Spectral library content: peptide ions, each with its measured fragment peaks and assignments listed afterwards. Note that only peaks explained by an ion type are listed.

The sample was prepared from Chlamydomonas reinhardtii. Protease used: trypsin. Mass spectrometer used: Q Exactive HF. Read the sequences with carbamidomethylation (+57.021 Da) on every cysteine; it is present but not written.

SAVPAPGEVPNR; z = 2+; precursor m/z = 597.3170
141.102:0.024 (int(PA-28))|155.081:0.010 (int(PG))|159.076:0.018 (b2)
169.097:0.035 (int(PA))|175.119:0.021 (y1)|369.188:0.019 (y3-17)
386.215:0.037 (y3)|420.220:0.011 (y8^2)|468.748:0.018 (y9^2)
485.282:0.063 (y4)|614.323:0.029 (y5)|671.346:0.135 (y6)
768.400:1.000 (y7)|839.428:0.103 (y8)|936.491:0.891 (y9)
Match probability: 99%

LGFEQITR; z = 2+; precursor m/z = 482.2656
120.081:0.107 (imm(F))|171.113:0.021 (b2)|175.119:0.066 (y1)
276.167:0.022 (y2)|389.251:0.039 (y3)|500.287:0.021 (y4-17)
517.311:0.184 (y4)|646.353:0.238 (y5)|793.421:0.222 (y6)
832.433:0.103 (y7-18)|850.445:1.000 (y7)
Match probability: 99%

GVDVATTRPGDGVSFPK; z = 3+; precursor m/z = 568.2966
120.081:0.193 (imm(F))|129.102:0.727 (a2)|130.086:0.062 (y1-17)
147.113:0.150 (y1)|244.165:0.875 (y2)|254.113:0.269 (b3-18)
272.124:0.609 (b3)|371.188:0.071 (b4)|391.233:0.095 (y3)
657.842:0.209 (y13-18^2)|666.849:0.784 (y13^2)|721.351:0.270 (b15-18^2)
773.898:0.530 (y15^2)|774.393:0.987 (y15^2 iso1)|1261.643:0.369 (y12)
1431.754:1.000 (y14)
Match probability: 99%